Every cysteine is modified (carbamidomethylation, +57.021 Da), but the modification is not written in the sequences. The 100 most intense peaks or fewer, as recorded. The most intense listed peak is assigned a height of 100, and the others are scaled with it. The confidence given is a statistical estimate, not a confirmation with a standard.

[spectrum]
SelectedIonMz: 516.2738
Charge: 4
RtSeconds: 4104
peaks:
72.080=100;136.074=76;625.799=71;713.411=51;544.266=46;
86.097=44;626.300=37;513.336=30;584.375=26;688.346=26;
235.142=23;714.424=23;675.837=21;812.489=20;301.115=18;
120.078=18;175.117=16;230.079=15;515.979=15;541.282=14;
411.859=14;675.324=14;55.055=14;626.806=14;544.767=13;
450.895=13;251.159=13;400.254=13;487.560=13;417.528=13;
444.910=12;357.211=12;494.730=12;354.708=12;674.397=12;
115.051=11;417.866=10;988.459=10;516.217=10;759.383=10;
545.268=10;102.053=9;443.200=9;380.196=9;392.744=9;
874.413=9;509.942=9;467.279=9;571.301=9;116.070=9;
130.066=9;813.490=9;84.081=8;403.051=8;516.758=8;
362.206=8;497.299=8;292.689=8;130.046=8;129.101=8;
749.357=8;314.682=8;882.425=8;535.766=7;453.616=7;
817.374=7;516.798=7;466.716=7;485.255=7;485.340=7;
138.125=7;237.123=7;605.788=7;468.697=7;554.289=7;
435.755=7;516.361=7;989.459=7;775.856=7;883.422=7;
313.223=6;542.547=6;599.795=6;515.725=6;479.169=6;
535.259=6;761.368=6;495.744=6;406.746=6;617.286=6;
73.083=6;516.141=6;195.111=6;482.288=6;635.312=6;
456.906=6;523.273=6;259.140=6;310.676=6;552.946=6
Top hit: KLASLAEVYVNDAFGTAHR
Confidence: secure, 99%
Precursor mass error: +0.9 ppm | Explained intensity: 62% | Bond coverage: 13 of 18 | Protein match: Phosphoglycerate kinase (L484_003013, W9QWX1) | Residues: 137-155
Peaks accounted for: immonium V (72.080); immonium V isotope (73.083); immonium K-NH3 (84.081); immonium L/I (86.097); immonium E (102.053); immonium F (120.078); immonium Y (136.074); y1 (175.117); b6++ (292.689); int NDA (301.115); b3 (313.223); b7++ (357.211); int VYV (362.206); y7++ (380.196); b4 (400.254); b8++ (406.746); y11+++ (417.528); y11+++ isotope (417.866); a5 (485.340); y9++ (494.730); b5 (513.336); y5-H2O (523.273); y10-H2O++ (535.259); y10-H2O++ isotope (535.766); y5 (541.282); y10++ (544.266); y10++ isotope (544.767); y10++ 2nd isotope (545.268); b6 (584.375); y11-NH3++ (617.286); y11++ (625.799); y11++ isotope (626.300); y11++ 2nd isotope (626.806); y12++ (675.324); y6 (688.346); b7 (713.411); y7 (759.383); b8 (812.489); b8 isotope (813.490); y8 (874.413); y9 (988.459); y9 isotope (989.459)

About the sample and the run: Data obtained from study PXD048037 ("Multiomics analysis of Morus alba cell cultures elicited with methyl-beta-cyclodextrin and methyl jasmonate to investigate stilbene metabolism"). The sample was sourced from Morus alba. The sample: material: suspension culture cells; extract: total protein, phenol extraction, tryptic digest; time: 48 h. Protease: trypsin. Peptides were fragmented with CID and the spectra were recorded on 6550 iFunnel Q-TOF LC/MS.